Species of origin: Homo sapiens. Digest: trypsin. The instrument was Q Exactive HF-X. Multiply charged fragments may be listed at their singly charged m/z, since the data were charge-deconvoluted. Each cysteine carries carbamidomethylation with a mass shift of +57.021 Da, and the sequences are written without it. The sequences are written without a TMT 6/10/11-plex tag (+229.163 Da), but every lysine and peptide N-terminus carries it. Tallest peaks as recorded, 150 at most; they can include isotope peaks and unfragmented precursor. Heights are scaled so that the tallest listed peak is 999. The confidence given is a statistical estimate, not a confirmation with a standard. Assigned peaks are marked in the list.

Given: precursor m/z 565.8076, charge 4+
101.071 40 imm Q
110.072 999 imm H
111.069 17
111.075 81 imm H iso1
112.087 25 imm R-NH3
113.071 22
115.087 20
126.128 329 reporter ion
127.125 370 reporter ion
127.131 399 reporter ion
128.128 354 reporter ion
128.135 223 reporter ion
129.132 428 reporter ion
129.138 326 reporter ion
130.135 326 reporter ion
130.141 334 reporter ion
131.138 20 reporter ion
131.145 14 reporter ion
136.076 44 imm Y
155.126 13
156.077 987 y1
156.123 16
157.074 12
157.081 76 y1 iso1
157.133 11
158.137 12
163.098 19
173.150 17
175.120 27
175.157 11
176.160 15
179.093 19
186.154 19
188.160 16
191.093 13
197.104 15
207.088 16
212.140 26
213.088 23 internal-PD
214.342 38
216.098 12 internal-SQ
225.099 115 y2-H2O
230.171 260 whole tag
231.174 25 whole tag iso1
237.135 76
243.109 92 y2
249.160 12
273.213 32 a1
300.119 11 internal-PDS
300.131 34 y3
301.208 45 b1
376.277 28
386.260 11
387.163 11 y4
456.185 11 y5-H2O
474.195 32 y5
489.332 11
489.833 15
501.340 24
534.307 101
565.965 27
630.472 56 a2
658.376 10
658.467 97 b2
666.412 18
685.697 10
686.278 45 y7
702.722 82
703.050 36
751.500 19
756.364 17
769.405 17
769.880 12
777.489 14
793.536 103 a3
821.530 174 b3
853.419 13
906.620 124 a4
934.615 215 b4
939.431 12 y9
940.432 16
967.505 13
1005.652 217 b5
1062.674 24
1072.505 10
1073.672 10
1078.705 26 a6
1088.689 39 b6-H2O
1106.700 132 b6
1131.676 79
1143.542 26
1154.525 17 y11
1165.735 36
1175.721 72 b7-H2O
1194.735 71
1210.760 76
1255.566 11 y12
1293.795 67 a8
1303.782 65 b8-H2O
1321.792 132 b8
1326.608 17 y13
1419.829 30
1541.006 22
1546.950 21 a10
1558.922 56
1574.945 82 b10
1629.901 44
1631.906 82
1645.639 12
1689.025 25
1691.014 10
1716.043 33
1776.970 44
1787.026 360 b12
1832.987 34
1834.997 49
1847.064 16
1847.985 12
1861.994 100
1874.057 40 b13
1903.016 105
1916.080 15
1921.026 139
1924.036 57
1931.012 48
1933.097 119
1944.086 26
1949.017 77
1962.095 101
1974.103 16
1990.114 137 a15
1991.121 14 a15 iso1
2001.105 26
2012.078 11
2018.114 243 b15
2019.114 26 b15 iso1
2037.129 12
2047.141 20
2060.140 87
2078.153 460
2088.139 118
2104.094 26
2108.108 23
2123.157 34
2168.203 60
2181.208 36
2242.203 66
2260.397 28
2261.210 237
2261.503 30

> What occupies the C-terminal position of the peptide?
The residue is histidine (H).

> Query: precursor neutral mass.
In daltons, 2259.201, from (m/z − 1.00728) × 4.

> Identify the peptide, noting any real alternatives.
AKYLATSQPRPDSSGSH
Confidence: near certain, 99%

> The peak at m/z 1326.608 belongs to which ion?
At m/z 1326.608 the ion is y13, which denotes the last 13 residues (ATSQPRPDSSGSH), charge 1+.

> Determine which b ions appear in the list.
b1, b2, b3, b4, b5, b6, b8, b10, b12, b13 and b15.